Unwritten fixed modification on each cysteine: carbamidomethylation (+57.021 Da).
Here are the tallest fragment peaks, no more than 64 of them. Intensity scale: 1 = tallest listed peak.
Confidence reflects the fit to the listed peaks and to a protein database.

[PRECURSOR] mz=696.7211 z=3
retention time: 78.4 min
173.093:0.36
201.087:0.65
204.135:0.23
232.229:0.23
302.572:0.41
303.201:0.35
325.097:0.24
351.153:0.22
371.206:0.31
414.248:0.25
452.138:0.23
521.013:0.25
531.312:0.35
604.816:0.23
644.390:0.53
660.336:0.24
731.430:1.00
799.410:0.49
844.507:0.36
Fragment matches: a2 = 173.093; b2 = 201.087; y3 = 303.201; y8-17^2 = 414.248; y5 = 531.312; y6 = 644.390; y7 = 731.430; b7 = 799.410; y8 = 844.507
Sequence: AELEKLDLSSGTLSLLDGVK [90%]
Formula: C91H158N22O33
Monoisotopic mass: 2087.1362 Da
Explained intensity: 63%
Cleavages seen: 7 of 19
Protein match: Proteasome subunit alpha type (ASPBRDRAFT_56558, A0A1L9UGN8)
Observed mass: 2087.141 Da

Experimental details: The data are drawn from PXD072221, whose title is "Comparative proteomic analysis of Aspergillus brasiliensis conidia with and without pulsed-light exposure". Sample organism: Aspergillus brasiliensis CBS 101740. Recorded for this sample: strain: CBS 101740; material: conidia; treatment: pulsed light; dose: 1.24 J/cm2. Protease used: trypsin. The experiment used Q Exactive HF as its mass spectrometer.